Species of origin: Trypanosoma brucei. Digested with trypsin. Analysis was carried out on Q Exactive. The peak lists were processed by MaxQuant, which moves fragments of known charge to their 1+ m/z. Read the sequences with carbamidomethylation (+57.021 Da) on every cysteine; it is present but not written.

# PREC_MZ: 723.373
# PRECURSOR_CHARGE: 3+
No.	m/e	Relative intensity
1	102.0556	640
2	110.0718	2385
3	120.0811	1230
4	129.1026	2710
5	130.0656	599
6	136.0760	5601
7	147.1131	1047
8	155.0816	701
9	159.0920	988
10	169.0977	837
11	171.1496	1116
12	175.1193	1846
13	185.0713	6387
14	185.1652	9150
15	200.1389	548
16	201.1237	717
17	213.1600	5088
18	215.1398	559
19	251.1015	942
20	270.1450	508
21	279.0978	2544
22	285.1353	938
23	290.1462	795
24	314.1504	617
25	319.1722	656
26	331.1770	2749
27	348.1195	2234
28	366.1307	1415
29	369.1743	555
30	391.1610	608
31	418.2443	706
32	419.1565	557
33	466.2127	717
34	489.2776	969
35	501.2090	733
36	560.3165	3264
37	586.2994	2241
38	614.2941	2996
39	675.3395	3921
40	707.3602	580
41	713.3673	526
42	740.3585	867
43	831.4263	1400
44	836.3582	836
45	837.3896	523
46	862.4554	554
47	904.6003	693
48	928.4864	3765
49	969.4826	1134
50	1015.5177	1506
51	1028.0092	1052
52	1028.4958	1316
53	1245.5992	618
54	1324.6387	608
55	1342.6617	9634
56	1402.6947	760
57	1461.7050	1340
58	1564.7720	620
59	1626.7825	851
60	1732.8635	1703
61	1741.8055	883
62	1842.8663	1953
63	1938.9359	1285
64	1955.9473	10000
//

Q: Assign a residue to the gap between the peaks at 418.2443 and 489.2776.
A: The residue matching the gap of 71.0333 is alanine (A), residue mass 71.0371.

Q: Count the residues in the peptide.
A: 21 residues in total.

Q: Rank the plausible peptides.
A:
#1 IVLTDFHPTESPGVDAAVGSR (confident)

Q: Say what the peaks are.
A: 175.1193 is y1, 319.1722 is y3, 418.2443 is y4, 489.2776 is y5, 560.3165 is y6, 675.3395 is y7, 831.4263 is y9, 928.4864 is y10, 1015.5177 is y11, 1245.5992 is y13, 1342.6617 is y14, 740.3585 is y15++, 1626.7825 is y16, 1741.8055 is y17, 1842.8663 is y18, 1955.9473 is y19, 1028.0092 is y20++, 213.1600 is b2, 614.2941 is y13-H2O++, 1324.6387 is y14-H2O, 1461.7050 is y15-H2O, 1938.9359 is y19-NH3, 969.4826 is y19-H2O++, 1732.8635 is b17-H2O, 185.1652 is a2, 155.0816 is PG internal, 215.1398 is LT internal, 285.1353 is FH internal, 369.1743 is PGVD internal, 501.2090 is TDFH internal, 102.0556 is Imm-E, 110.0718 is Imm-H, 120.0811 is Imm-F